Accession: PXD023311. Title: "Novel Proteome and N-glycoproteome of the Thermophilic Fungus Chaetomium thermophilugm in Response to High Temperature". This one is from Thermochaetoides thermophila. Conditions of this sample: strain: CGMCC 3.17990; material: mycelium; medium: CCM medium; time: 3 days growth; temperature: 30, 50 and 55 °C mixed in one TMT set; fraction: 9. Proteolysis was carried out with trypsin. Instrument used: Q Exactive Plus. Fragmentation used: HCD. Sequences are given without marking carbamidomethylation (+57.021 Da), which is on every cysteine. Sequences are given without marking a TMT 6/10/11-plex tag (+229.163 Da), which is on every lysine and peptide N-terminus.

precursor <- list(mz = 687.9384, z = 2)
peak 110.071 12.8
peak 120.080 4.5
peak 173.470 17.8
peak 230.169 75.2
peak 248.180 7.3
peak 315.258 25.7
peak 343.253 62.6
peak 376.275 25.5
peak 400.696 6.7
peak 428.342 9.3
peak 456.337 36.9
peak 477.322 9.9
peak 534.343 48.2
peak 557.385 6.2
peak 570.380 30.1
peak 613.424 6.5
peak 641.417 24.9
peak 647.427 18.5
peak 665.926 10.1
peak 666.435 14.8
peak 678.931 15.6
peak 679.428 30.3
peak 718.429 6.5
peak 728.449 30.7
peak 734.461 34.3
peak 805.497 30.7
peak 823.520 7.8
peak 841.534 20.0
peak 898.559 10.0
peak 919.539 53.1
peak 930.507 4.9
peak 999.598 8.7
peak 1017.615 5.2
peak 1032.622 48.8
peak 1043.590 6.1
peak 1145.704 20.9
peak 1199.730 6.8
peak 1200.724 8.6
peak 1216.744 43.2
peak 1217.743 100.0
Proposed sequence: LINASIGTK, probability 99%
PTMs: only the fixed ones | Monoisotopic mass: 1373.8648 Da | Error: -1.9 ppm | Bond coverage: 8 of 8 | Protein: T-complex protein 1 subunit gamma (CTHT_0002430, G0RZC0) | Location: 177-185 | Protein's organism: Chaetomium thermophilum | Measured neutral mass: 1373.862 Da
Annotated peaks:
- intact tag, 230.169
- a1, 315.258
- b1, 343.253
- y1, 376.275
- a2, 428.342
- b2, 456.337
- y2, 477.322
- y3, 534.343
- b3, 570.380
- a4, 613.424
- b4, 641.417
- y4, 647.427
- prec-H2O++, 678.931
- prec-NH3++, 679.428
- b5, 728.449
- y5, 734.461
- y6, 805.497
- b6-H2O, 823.520
- b6, 841.534
- b7, 898.559
- y7, 919.539
- b8, 999.598
- y8, 1032.622